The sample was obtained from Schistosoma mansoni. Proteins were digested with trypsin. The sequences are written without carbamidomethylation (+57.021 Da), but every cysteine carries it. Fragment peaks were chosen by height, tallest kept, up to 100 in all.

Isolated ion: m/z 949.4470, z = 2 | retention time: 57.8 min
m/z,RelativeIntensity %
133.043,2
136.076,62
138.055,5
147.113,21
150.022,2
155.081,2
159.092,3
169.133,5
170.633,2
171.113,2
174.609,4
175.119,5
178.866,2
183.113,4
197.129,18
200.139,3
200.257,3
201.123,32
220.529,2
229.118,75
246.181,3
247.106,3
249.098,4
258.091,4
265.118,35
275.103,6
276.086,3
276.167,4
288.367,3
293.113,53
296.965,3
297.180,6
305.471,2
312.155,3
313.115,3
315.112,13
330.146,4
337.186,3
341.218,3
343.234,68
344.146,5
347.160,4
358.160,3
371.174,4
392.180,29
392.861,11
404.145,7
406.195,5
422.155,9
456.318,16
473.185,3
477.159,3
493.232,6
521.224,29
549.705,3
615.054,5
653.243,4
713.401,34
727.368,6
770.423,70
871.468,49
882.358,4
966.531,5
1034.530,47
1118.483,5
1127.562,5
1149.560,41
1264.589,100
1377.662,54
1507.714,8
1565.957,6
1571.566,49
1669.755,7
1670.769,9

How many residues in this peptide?
The peptide has 16 residues.

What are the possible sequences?
VEYEIDDYTGPCLPVK (confidence 0.99)

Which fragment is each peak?
y11 1264.589
b2 229.118
y7 770.423
y3 343.234
imm Y 136.076
y12 1377.662
int(EY) 293.113
y8 871.468
y9 1034.530
y10 1149.560
int(YT) 265.118
y6 713.401
a2 201.123
b3 392.180
b4 521.224
y1 147.113
int(PV) 197.129
y4 456.318
int(GPC) 315.112
int(EYE) 422.155
int(EYE-H2O) 404.145
int(EY-H2O) 275.103
a4 493.232
int(PV-CO) 169.133
int(IDD) 344.146
int(YEI) 406.195
int(PCL) 371.174
int(PC) 258.091
int(YT-H2O) 247.106
int(EIDD) 473.185
y2 246.181
int(EID) 358.160
int(GP) 155.081
imm C(cam) 133.043

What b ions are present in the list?
b2, b3 and b4.